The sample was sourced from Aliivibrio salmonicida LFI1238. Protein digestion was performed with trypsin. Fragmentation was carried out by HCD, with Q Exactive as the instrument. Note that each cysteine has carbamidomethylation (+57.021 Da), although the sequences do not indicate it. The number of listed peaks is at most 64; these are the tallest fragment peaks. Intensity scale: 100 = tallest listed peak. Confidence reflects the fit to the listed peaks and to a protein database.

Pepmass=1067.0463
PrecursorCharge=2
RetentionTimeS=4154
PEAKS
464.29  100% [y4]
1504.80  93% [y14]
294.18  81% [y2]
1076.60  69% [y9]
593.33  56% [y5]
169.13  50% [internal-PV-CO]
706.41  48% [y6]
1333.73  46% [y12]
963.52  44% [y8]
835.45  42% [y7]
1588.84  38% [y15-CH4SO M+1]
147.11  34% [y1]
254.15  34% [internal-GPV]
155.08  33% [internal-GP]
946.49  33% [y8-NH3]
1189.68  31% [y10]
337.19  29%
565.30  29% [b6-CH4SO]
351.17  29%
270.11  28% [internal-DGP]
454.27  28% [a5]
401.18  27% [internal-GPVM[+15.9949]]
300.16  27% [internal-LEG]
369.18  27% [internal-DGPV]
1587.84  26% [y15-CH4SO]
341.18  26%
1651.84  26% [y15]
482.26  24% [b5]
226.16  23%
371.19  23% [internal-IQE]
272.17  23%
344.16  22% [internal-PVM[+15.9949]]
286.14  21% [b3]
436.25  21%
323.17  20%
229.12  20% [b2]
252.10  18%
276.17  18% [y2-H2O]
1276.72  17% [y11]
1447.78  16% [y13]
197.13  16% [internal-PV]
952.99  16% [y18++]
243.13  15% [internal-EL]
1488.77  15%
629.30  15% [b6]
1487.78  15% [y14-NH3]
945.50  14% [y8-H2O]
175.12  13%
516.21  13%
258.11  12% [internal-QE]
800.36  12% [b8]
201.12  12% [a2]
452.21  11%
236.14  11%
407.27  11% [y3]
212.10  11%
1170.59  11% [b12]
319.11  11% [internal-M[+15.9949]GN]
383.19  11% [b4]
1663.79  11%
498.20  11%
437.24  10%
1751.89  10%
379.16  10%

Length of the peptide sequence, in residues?
20 residues in total.

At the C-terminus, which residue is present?
Lysine [K].

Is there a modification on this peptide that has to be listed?
Yes, specifically oxidation on M6.

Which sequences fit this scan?
LDGPVM[+15.9949]GNGSIIQELEGLFK - 99%